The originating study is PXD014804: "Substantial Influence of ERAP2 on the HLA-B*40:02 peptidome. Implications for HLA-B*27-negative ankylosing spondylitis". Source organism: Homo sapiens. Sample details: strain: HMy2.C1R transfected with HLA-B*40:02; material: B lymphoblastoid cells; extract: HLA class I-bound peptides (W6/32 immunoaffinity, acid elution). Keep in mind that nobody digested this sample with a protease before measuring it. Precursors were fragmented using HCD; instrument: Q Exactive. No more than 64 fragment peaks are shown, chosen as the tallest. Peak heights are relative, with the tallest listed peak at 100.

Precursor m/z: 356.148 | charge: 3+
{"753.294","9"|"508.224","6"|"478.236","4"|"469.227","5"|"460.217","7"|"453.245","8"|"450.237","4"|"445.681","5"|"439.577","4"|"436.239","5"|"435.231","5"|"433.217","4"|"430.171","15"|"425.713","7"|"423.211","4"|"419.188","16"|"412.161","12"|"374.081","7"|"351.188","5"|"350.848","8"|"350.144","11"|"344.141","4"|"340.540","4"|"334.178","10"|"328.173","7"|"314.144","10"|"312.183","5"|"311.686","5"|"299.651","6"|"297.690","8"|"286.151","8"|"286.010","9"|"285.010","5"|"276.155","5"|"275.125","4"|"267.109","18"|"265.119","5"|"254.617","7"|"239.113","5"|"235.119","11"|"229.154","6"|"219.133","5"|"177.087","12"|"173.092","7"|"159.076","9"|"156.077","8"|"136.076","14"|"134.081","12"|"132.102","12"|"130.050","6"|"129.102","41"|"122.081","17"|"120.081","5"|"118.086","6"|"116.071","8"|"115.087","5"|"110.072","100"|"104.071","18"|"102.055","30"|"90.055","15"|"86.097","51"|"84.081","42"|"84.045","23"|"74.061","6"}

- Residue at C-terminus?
  A (alanine).

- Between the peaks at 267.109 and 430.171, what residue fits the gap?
  The gap is 163.062, which matches tyrosine (Y), residue mass 163.063.

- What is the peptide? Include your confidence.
  - HEYEGHHSA [high, 90%]

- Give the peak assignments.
  90.055 -> y(1), 177.087 -> y(2), 314.144 -> y(3), 508.224 -> y(5), 254.617 -> y(5)++, 267.109 -> b(2), 430.171 -> b(3), 753.294 -> b(6), 445.681 -> b(7)++, 159.076 -> y(2)-H2O, 412.161 -> b(3)-H2O, 239.113 -> a(2), 350.144 -> p-H2O+++, 84.045 -> E-H2O immonium, 102.055 -> E immonium, 110.072 -> H immonium, 136.076 -> Y immonium

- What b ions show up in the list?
  b2, b3, b6 and b7.

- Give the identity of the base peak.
  m/z: 110.072 | Ion: H immonium | Description: the immonium ion of histidine

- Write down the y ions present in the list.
  y1, y2, y3 and y5.

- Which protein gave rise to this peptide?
  DnaJ homolog subfamily C member 10 (DNAJC10, Q8IXB1), residues 535 to 543.